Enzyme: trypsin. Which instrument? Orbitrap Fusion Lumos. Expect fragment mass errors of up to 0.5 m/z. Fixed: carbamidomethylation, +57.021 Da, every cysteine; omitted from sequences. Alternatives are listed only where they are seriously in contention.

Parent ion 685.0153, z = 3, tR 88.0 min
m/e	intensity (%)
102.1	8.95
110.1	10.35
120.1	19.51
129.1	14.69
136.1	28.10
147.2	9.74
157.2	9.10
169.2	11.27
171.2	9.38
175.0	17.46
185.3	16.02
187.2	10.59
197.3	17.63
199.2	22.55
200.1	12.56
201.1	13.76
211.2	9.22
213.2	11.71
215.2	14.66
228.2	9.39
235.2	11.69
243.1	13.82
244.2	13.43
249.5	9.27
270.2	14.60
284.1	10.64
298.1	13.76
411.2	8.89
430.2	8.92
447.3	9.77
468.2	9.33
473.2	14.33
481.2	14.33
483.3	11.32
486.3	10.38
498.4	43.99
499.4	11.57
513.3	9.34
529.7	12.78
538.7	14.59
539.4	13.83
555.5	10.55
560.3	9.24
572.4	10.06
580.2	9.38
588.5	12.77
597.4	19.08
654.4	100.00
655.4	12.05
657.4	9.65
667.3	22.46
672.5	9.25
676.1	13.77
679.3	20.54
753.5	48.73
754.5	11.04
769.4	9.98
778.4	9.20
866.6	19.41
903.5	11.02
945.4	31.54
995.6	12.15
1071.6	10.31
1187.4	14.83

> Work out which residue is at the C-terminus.
Residue: arginine (R).

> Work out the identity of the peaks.
175.0 -> y1 +R, 201.1 -> y3++ +II, 498.4 -> y4 +P, 597.4 -> y5 +V, 654.4 -> y6 +G, 753.5 -> y7 +V, 866.6 -> y8 +I, 995.6 -> y9 +E, 580.2 -> b5, 667.3 -> b6 +S, 945.4 -> b8 +YD, 529.7 -> b9++ +I, 1187.4 -> b10 +E, 778.4 -> b14++, 270.2 -> y2-H2O, 769.4 -> b14-H2O++, 120.1 -> a1, 679.3 -> precursor-H2O+++, 136.1 -> Imm-Y, 499.4 -> y4 isotope, 655.4 -> y6 isotope, 754.5 -> y7 isotope

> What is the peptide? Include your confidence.
1. M(+15.99)VADM(+15.99)SYDIEIVGVPIIR: very strong

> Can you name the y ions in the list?
y1, y3, y4, y5, y6, y7, y8 and y9.

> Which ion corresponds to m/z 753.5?
Assignment for m/z 753.5: y7, i.e. the last 7 residues (VGVPIIR), charge 1+.

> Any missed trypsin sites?
Count: 0.

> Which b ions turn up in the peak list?
b5, b6, b8, b9, b10 and b14.